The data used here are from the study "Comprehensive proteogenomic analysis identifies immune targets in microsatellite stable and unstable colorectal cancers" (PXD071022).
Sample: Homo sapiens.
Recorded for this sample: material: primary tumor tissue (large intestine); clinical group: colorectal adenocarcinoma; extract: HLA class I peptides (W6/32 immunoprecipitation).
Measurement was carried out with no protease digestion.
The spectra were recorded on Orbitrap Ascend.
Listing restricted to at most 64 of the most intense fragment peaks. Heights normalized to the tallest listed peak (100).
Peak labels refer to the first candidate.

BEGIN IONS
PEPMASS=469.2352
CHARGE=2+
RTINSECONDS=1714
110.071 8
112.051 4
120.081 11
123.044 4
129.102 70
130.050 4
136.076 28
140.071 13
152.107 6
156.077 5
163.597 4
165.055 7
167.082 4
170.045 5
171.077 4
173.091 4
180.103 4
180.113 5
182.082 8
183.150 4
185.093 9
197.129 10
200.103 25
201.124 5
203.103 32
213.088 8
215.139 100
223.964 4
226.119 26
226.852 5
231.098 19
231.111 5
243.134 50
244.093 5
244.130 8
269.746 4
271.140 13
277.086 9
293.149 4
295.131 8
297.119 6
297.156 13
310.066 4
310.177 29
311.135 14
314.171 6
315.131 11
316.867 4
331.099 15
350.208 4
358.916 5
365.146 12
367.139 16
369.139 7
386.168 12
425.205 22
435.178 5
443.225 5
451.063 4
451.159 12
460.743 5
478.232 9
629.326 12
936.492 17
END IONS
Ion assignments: 182.082 y1 | 310.177 y2 | 425.205 y3 | 243.134 b2 | 314.171 b3 | 293.149 y2-NH3 | 478.232 y4-H2O | 215.139 a2 | 271.140 internal AQA | 315.131 internal QAD | 386.168 internal AQAD | 443.225 internal QADK | 136.076 imm Y
Hits:
* LEAQADKY: 95%
Mods: none | Molecular formula: C41H64N10O15 | Explained intensity: 37% | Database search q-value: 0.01 | Protein match: Tropomyosin beta chain (TPM2, P07951) | Position in protein: 207-214 | Species: Homo sapiens | Neutral mass: 936.456 Da